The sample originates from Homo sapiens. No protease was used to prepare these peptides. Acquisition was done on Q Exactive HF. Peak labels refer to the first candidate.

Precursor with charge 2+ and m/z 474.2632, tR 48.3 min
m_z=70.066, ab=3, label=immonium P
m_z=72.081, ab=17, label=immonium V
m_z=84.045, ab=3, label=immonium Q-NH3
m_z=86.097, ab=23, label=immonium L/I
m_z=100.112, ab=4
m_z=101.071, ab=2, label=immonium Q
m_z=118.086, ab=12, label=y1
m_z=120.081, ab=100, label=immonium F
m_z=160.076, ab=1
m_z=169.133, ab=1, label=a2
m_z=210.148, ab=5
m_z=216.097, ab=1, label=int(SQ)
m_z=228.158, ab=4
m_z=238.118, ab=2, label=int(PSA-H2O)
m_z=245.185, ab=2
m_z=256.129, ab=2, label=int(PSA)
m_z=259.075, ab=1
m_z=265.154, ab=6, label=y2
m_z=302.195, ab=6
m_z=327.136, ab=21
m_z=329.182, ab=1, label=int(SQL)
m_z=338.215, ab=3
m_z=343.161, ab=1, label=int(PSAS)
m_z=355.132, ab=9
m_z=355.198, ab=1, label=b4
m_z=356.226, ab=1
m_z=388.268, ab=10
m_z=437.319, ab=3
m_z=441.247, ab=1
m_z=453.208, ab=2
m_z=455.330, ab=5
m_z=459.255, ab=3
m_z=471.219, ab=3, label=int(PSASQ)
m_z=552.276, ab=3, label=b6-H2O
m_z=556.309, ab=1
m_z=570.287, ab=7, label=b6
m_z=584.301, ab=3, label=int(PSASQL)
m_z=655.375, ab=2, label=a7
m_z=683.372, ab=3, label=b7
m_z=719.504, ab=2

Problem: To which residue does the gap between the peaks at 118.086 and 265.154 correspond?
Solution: With a residue mass of 147.068, phenylalanine (F) matches the gap of 147.068.

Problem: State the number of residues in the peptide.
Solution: The peptide has 9 residues.

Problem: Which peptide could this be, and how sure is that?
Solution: {"VPSASQLFV": 0.98}

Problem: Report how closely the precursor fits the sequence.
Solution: Computed m/z 474.2635, giving -0.6 ppm error.

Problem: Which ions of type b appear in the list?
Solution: b4, b6 and b7.